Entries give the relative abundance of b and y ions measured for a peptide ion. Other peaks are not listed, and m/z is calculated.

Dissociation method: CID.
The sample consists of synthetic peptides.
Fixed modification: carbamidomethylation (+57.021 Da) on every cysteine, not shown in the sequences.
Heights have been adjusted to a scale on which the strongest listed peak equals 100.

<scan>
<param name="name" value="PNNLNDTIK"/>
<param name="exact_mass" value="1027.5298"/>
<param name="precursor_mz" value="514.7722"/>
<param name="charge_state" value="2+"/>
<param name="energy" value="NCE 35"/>
<peaks>
<peak mz="147.113" intensity="3" ion="y1"/>
<peak mz="212.103" intensity="32" ion="b2"/>
<peak mz="238.639" intensity="1" ion="y4²⁺"/>
<peak mz="260.197" intensity="8" ion="y2"/>
<peak mz="295.661" intensity="1" ion="y5²⁺"/>
<peak mz="326.146" intensity="22" ion="b3"/>
<peak mz="352.203" intensity="3" ion="y6²⁺"/>
<peak mz="361.245" intensity="52" ion="y3"/>
<peak mz="409.224" intensity="4" ion="y7²⁺"/>
<peak mz="439.230" intensity="18" ion="b4"/>
<peak mz="466.246" intensity="13" ion="y8²⁺"/>
<peak mz="476.271" intensity="21" ion="y4"/>
<peak mz="553.273" intensity="8" ion="b5"/>
<peak mz="590.314" intensity="60" ion="y5"/>
<peak mz="668.300" intensity="48" ion="b6"/>
<peak mz="703.398" intensity="48" ion="y6"/>
<peak mz="769.348" intensity="6" ion="b7"/>
<peak mz="817.441" intensity="100" ion="y7"/>
<peak mz="882.432" intensity="8" ion="b8"/>
<peak mz="931.484" intensity="56" ion="y8"/>
</peaks>
</scan>

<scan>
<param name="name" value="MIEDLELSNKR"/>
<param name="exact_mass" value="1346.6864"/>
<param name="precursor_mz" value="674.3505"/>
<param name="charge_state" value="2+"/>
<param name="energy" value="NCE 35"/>
<peaks>
<peak mz="245.132" intensity="23" ion="b2"/>
<peak mz="303.214" intensity="5" ion="y2"/>
<peak mz="309.190" intensity="2" ion="y5²⁺"/>
<peak mz="374.174" intensity="15" ion="b3"/>
<peak mz="417.257" intensity="20" ion="y3"/>
<peak mz="430.253" intensity="18" ion="y7²⁺"/>
<peak mz="487.767" intensity="23" ion="y8²⁺"/>
<peak mz="489.201" intensity="36" ion="b4"/>
<peak mz="504.289" intensity="68" ion="y4"/>
<peak mz="552.288" intensity="94" ion="y9²⁺"/>
<peak mz="587.295" intensity="5" ion="b10²⁺"/>
<peak mz="602.285" intensity="13" ion="b5"/>
<peak mz="608.830" intensity="38" ion="y10²⁺"/>
<peak mz="617.373" intensity="91" ion="y5"/>
<peak mz="731.328" intensity="21" ion="b6"/>
<peak mz="746.416" intensity="100" ion="y6"/>
<peak mz="844.412" intensity="11" ion="b7"/>
<peak mz="859.500" intensity="70" ion="y7"/>
<peak mz="931.444" intensity="5" ion="b8"/>
<peak mz="974.527" intensity="64" ion="y8"/>
<peak mz="1045.487" intensity="4" ion="b9"/>
<peak mz="1103.569" intensity="92" ion="y9"/>
<peak mz="1173.582" intensity="4" ion="b10"/>
<peak mz="1216.653" intensity="5" ion="y10"/>
</peaks>
</scan>

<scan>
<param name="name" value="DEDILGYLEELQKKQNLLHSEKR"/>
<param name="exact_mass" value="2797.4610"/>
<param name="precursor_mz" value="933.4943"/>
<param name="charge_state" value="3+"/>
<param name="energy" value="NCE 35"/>
<peaks>
<peak mz="303.214" intensity="3" ion="y2"/>
<peak mz="360.104" intensity="12" ion="b3"/>
<peak mz="473.188" intensity="4" ion="b4"/>
<peak mz="519.289" intensity="3" ion="y4"/>
<peak mz="562.812" intensity="1" ion="y9²⁺"/>
<peak mz="586.272" intensity="2" ion="b5"/>
<peak mz="626.860" intensity="2" ion="y10²⁺"/>
<peak mz="643.293" intensity="1" ion="b6"/>
<peak mz="656.347" intensity="6" ion="y5"/>
<peak mz="690.907" intensity="4" ion="y11²⁺"/>
<peak mz="754.936" intensity="1" ion="y12²⁺"/>
<peak mz="769.432" intensity="4" ion="y6"/>
<peak mz="806.357" intensity="3" ion="b7"/>
<peak mz="811.478" intensity="3" ion="y13²⁺"/>
<peak mz="876.000" intensity="12" ion="y14²⁺"/>
<peak mz="882.516" intensity="3" ion="y7"/>
<peak mz="901.962" intensity="5" ion="b15²⁺"/>
<peak mz="919.441" intensity="1" ion="b8"/>
<peak mz="940.521" intensity="5" ion="y15²⁺"/>
<peak mz="996.559" intensity="17" ion="y8"/>
<peak mz="1078.595" intensity="19" ion="y17²⁺"/>
<peak mz="1107.105" intensity="100" ion="y18²⁺"/>
<peak mz="1124.617" intensity="4" ion="y9"/>
<peak mz="1140.597" intensity="4" ion="b19²⁺"/>
<peak mz="1163.647" intensity="62" ion="y19²⁺"/>
<peak mz="1184.113" intensity="4" ion="b20²⁺"/>
<peak mz="1220.190" intensity="6" ion="y20²⁺"/>
<peak mz="1248.635" intensity="12" ion="b21²⁺"/>
<peak mz="1252.712" intensity="2" ion="y10"/>
<peak mz="1277.703" intensity="9" ion="y21²⁺"/>
<peak mz="1312.682" intensity="8" ion="b22²⁺"/>
</peaks>
</scan>

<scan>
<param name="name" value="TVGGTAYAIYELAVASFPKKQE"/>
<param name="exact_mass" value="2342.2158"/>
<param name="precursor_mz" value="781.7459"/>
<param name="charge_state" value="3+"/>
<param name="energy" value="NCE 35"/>
<peaks>
<peak mz="811.943" intensity="8" ion="y14²⁺"/>
<peak mz="847.462" intensity="18" ion="y15²⁺"/>
<peak mz="928.993" intensity="35" ion="y16²⁺"/>
<peak mz="964.512" intensity="27" ion="y17²⁺"/>
<peak mz="1015.036" intensity="12" ion="y18²⁺"/>
<peak mz="1043.546" intensity="12" ion="y19²⁺"/>
<peak mz="1072.057" intensity="100" ion="y20²⁺"/>
</peaks>
</scan>

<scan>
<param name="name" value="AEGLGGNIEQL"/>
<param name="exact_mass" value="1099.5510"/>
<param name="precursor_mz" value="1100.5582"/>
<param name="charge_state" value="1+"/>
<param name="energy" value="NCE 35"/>
<peaks>
<peak mz="371.193" intensity="3" ion="b4"/>
<peak mz="389.203" intensity="3" ion="y3"/>
<peak mz="485.235" intensity="4" ion="b6"/>
<peak mz="502.287" intensity="4" ion="y4"/>
<peak mz="599.278" intensity="21" ion="b7"/>
<peak mz="616.330" intensity="4" ion="y5"/>
<peak mz="673.352" intensity="8" ion="y6"/>
<peak mz="712.362" intensity="56" ion="b8"/>
<peak mz="730.373" intensity="27" ion="y7"/>
<peak mz="841.405" intensity="55" ion="b9"/>
<peak mz="843.457" intensity="20" ion="y8"/>
<peak mz="900.479" intensity="83" ion="y9"/>
<peak mz="969.464" intensity="100" ion="b10"/>
<peak mz="1029.521" intensity="5" ion="y10"/>
</peaks>
</scan>

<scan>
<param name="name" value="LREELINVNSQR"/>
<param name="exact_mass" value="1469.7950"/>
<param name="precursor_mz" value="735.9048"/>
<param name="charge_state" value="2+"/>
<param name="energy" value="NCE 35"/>
<peaks>
<peak mz="270.192" intensity="16" ion="b2"/>
<peak mz="303.178" intensity="5" ion="y2"/>
<peak mz="390.210" intensity="9" ion="y3"/>
<peak mz="399.235" intensity="16" ion="b3"/>
<peak mz="434.748" intensity="4" ion="b7²⁺"/>
<peak mz="484.282" intensity="4" ion="b8²⁺"/>
<peak mz="504.252" intensity="26" ion="y4"/>
<peak mz="528.278" intensity="53" ion="b4"/>
<peak mz="584.820" intensity="4" ion="b10²⁺"/>
<peak mz="603.321" intensity="26" ion="y5"/>
<peak mz="641.362" intensity="28" ion="b5"/>
<peak mz="679.363" intensity="19" ion="y11²⁺"/>
<peak mz="717.364" intensity="100" ion="y6"/>
<peak mz="754.446" intensity="42" ion="b6"/>
<peak mz="830.448" intensity="65" ion="y7"/>
<peak mz="868.489" intensity="39" ion="b7"/>
<peak mz="943.532" intensity="96" ion="y8"/>
<peak mz="967.557" intensity="37" ion="b8"/>
<peak mz="1072.575" intensity="42" ion="y9"/>
<peak mz="1081.600" intensity="32" ion="b9"/>
<peak mz="1168.632" intensity="16" ion="b10"/>
<peak mz="1201.617" intensity="82" ion="y10"/>
<peak mz="1296.691" intensity="37" ion="b11"/>
</peaks>
</scan>

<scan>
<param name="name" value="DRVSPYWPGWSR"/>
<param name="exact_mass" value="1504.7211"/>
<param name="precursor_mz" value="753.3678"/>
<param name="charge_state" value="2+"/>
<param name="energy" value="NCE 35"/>
<peaks>
<peak mz="272.135" intensity="3" ion="b2"/>
<peak mz="371.204" intensity="1" ion="b3"/>
<peak mz="458.236" intensity="3" ion="b4"/>
<peak mz="602.305" intensity="12" ion="y5"/>
<peak mz="622.796" intensity="2" ion="b10²⁺"/>
<peak mz="695.854" intensity="100" ion="y11²⁺"/>
<peak mz="718.352" intensity="3" ion="b6"/>
<peak mz="788.384" intensity="4" ion="y6"/>
<peak mz="904.431" intensity="12" ion="b7"/>
<peak mz="1048.500" intensity="10" ion="y8"/>
<peak mz="1058.505" intensity="2" ion="b9"/>
<peak mz="1135.532" intensity="7" ion="y9"/>
<peak mz="1234.600" intensity="8" ion="y10"/>
<peak mz="1244.585" intensity="1" ion="b10"/>
<peak mz="1331.617" intensity="3" ion="b11"/>
</peaks>
</scan>

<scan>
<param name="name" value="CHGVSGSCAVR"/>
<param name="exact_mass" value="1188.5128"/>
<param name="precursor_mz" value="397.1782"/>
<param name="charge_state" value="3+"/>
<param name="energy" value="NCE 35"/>
<peaks>
<peak mz="175.119" intensity="10" ion="y1"/>
<peak mz="253.131" intensity="40" ion="y4²⁺"/>
<peak mz="271.113" intensity="5" ion="b5²⁺"/>
<peak mz="274.187" intensity="35" ion="y2"/>
<peak mz="296.647" intensity="30" ion="y5²⁺"/>
<peak mz="298.097" intensity="10" ion="b2"/>
<peak mz="299.624" intensity="15" ion="b6²⁺"/>
<peak mz="325.158" intensity="25" ion="y6²⁺"/>
<peak mz="343.140" intensity="60" ion="b7²⁺"/>
<peak mz="345.224" intensity="100" ion="y3"/>
<peak mz="368.674" intensity="35" ion="y7²⁺"/>
<peak mz="423.155" intensity="40" ion="b8²⁺"/>
<peak mz="454.187" intensity="20" ion="b4"/>
<peak mz="458.674" intensity="30" ion="b9²⁺"/>
<peak mz="505.255" intensity="65" ion="y4"/>
<peak mz="508.208" intensity="20" ion="b10²⁺"/>
<peak mz="515.248" intensity="10" ion="y10²⁺"/>
<peak mz="541.219" intensity="15" ion="b5"/>
<peak mz="592.287" intensity="5" ion="y5"/>
<peak mz="598.240" intensity="15" ion="b6"/>
<peak mz="685.272" intensity="15" ion="b7"/>
</peaks>
</scan>

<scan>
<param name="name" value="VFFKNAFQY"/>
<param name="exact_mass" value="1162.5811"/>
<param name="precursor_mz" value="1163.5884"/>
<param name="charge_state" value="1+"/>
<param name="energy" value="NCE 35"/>
<peaks>
<peak mz="394.213" intensity="4" ion="b3"/>
<peak mz="457.208" intensity="1" ion="y3"/>
<peak mz="522.307" intensity="5" ion="b4"/>
<peak mz="636.350" intensity="21" ion="b5"/>
<peak mz="642.288" intensity="4" ion="y5"/>
<peak mz="707.388" intensity="39" ion="b6"/>
<peak mz="770.383" intensity="21" ion="y6"/>
<peak mz="854.456" intensity="75" ion="b7"/>
<peak mz="917.452" intensity="44" ion="y7"/>
<peak mz="982.515" intensity="100" ion="b8"/>
<peak mz="1064.520" intensity="4" ion="y8"/>
</peaks>
</scan>

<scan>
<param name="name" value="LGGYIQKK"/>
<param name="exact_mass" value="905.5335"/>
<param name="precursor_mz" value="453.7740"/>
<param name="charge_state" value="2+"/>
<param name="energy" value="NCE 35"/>
<peaks>
<peak mz="147.113" intensity="9" ion="y1"/>
<peak mz="171.113" intensity="9" ion="b2"/>
<peak mz="228.134" intensity="8" ion="b3"/>
<peak mz="258.679" intensity="2" ion="y4²⁺"/>
<peak mz="275.208" intensity="8" ion="y2"/>
<peak mz="340.211" intensity="4" ion="y5²⁺"/>
<peak mz="368.721" intensity="67" ion="y6²⁺"/>
<peak mz="380.721" intensity="1" ion="b7²⁺"/>
<peak mz="391.198" intensity="12" ion="b4"/>
<peak mz="397.232" intensity="100" ion="y7²⁺"/>
<peak mz="403.266" intensity="13" ion="y3"/>
<peak mz="504.282" intensity="5" ion="b5"/>
<peak mz="516.350" intensity="30" ion="y4"/>
<peak mz="632.340" intensity="7" ion="b6"/>
<peak mz="679.414" intensity="8" ion="y5"/>
<peak mz="736.435" intensity="27" ion="y6"/>
<peak mz="760.435" intensity="9" ion="b7"/>
<peak mz="793.457" intensity="32" ion="y7"/>
</peaks>
</scan>

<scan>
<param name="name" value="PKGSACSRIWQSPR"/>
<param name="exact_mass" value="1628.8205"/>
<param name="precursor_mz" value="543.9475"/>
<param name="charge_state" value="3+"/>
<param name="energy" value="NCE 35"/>
<peaks>
<peak mz="226.155" intensity="6" ion="b2"/>
<peak mz="272.172" intensity="2" ion="y2"/>
<peak mz="515.283" intensity="6" ion="y8²⁺"/>
<peak mz="595.298" intensity="3" ion="y9²⁺"/>
<peak mz="630.817" intensity="5" ion="y10²⁺"/>
<peak mz="636.319" intensity="1" ion="b11²⁺"/>
<peak mz="673.342" intensity="2" ion="y5"/>
<peak mz="674.333" intensity="5" ion="y11²⁺"/>
<peak mz="679.835" intensity="2" ion="b12²⁺"/>
<peak mz="702.844" intensity="100" ion="y12²⁺"/>
<peak mz="728.362" intensity="3" ion="b13²⁺"/>
<peak mz="766.891" intensity="25" ion="y13²⁺"/>
</peaks>
</scan>

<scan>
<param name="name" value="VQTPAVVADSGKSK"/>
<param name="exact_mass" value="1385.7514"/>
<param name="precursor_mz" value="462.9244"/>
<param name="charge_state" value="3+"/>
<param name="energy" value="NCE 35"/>
<peaks>
<peak mz="228.134" intensity="9" ion="b2"/>
<peak mz="329.182" intensity="2" ion="b3"/>
<peak mz="346.682" intensity="2" ion="y7²⁺"/>
<peak mz="396.217" intensity="2" ion="y8²⁺"/>
<peak mz="445.751" intensity="1" ion="y9²⁺"/>
<peak mz="506.293" intensity="1" ion="y5"/>
<peak mz="529.796" intensity="17" ion="y11²⁺"/>
<peak mz="580.320" intensity="100" ion="y12²⁺"/>
<peak mz="596.340" intensity="2" ion="b6"/>
<peak mz="621.320" intensity="3" ion="y6"/>
<peak mz="644.349" intensity="12" ion="y13²⁺"/>
<peak mz="692.357" intensity="2" ion="y7"/>
</peaks>
</scan>

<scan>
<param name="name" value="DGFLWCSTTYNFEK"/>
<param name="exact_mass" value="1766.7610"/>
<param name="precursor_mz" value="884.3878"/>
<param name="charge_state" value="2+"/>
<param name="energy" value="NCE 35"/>
<peaks>
<peak mz="276.155" intensity="3" ion="y2"/>
<peak mz="320.124" intensity="18" ion="b3"/>
<peak mz="423.224" intensity="9" ion="y3"/>
<peak mz="433.208" intensity="14" ion="b4"/>
<peak mz="537.267" intensity="20" ion="y4"/>
<peak mz="575.248" intensity="4" ion="y9²⁺"/>
<peak mz="619.287" intensity="23" ion="b5"/>
<peak mz="668.287" intensity="9" ion="y10²⁺"/>
<peak mz="700.330" intensity="21" ion="y5"/>
<peak mz="724.829" intensity="12" ion="y11²⁺"/>
<peak mz="779.318" intensity="19" ion="b6"/>
<peak mz="798.364" intensity="5" ion="y12²⁺"/>
<peak mz="801.378" intensity="21" ion="y6"/>
<peak mz="826.874" intensity="4" ion="y13²⁺"/>
<peak mz="866.350" intensity="30" ion="b7"/>
<peak mz="902.425" intensity="16" ion="y7"/>
<peak mz="967.398" intensity="5" ion="b8"/>
<peak mz="989.457" intensity="54" ion="y8"/>
<peak mz="1068.446" intensity="5" ion="b9"/>
<peak mz="1149.488" intensity="100" ion="y9"/>
<peak mz="1231.509" intensity="6" ion="b10"/>
<peak mz="1335.567" intensity="60" ion="y10"/>
<peak mz="1345.552" intensity="5" ion="b11"/>
<peak mz="1448.651" intensity="9" ion="y11"/>
<peak mz="1492.620" intensity="5" ion="b12"/>
<peak mz="1621.663" intensity="5" ion="b13"/>
</peaks>
</scan>